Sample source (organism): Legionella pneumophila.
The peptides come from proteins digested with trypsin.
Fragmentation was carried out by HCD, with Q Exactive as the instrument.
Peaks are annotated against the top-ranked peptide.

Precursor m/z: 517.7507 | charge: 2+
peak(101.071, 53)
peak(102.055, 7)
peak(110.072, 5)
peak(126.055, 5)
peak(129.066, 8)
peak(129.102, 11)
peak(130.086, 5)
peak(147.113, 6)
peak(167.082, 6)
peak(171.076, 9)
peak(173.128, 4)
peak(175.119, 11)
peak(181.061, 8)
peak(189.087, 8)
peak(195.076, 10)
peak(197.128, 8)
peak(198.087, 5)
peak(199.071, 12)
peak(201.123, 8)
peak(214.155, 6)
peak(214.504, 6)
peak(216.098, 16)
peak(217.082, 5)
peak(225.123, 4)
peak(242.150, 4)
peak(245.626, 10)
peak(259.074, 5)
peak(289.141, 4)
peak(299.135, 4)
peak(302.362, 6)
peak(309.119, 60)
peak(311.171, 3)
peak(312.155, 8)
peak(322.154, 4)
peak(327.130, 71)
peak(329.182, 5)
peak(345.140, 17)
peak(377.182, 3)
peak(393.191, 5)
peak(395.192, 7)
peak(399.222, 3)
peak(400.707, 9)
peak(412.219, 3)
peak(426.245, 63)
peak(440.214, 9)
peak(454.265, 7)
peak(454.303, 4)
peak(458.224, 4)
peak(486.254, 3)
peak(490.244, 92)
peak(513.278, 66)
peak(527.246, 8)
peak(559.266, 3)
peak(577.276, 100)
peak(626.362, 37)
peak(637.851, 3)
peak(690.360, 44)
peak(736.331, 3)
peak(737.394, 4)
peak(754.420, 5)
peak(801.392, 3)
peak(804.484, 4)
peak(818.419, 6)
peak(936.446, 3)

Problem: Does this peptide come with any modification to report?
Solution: Yes. Modification entry: oxidation on M8.

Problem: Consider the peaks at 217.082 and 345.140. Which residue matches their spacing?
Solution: With a residue mass of 128.059, glutamine (Q) matches the gap of 128.058.

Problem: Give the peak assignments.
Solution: 175.12 is y1 +R, 322.15 is y2 +M[Oxidation], 393.19 is y3 +A, 490.24 is y4 +P, 245.63 is y4^2, 577.28 is y5 +S, 289.14 is y5^2, 690.36 is y6 +L, 818.42 is y7 +Q, 217.08 is b2 +ES, 345.14 is b3 +Q, 458.22 is b4 +L, 426.25 is y4-CH4SO, 513.28 is y5-CH4SO, 559.27 is y5-H2O, 626.36 is y6-CH4SO, 754.42 is y7-CH4SO, 801.39 is y7-NH3, 400.71 is y7-H2O^2, 199.07 is b2-H2O, 327.13 is b3-H2O, 440.21 is b4-H2O, 527.25 is b5-H2O, 102.06 is a1, 189.09 is a2, 173.13 is internal-LS-CO, 198.09 is internal-SQ-H2O, 201.12 is internal-LS, 214.16 is internal-QL-CO, 216.10 is internal-SQ, 242.15 is internal-QL, 311.17 is internal-SQL-H2O, 329.18 is internal-SQL, 101.07 is Q immonium

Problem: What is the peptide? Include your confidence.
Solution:
1) ESQLSPAM[Oxidation]R - near certain